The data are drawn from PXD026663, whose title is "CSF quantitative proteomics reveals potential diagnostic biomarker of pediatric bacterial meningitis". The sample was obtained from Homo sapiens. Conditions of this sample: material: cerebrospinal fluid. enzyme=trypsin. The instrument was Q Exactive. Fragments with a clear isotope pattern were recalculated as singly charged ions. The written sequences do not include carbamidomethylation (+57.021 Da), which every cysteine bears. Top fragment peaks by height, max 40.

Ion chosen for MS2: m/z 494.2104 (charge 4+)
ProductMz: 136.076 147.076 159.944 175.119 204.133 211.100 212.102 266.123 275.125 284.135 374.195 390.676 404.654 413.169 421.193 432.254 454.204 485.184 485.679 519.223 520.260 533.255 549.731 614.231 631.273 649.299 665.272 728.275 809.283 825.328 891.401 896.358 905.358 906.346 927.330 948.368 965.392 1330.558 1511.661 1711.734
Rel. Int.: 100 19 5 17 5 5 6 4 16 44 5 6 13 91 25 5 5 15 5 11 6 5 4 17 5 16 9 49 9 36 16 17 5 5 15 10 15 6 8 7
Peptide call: M(ox)DAEFRHDSGYEVHHQ (90%)
Molecular formula: C83H116N26O29S; Calculated monoisotopic mass: 1972.8122 Da; Backbone bonds with an ion: 7 of 15; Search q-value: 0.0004; Observed mass: 1972.812 Da; Cleavage: one end was not made by the enzyme
Fragment annotation: 136.076 is imm Y, 147.076 is y_1, 211.100 is y_3^2, 266.123 is y_2-H2O, 284.135 is y_2, 374.195 is int(VHH), 421.193 is y_3, 520.260 is y_4, 649.299 is y_5, 905.358 is b_15-H2O^2, 1511.661 is y_12, 1711.734 is y_14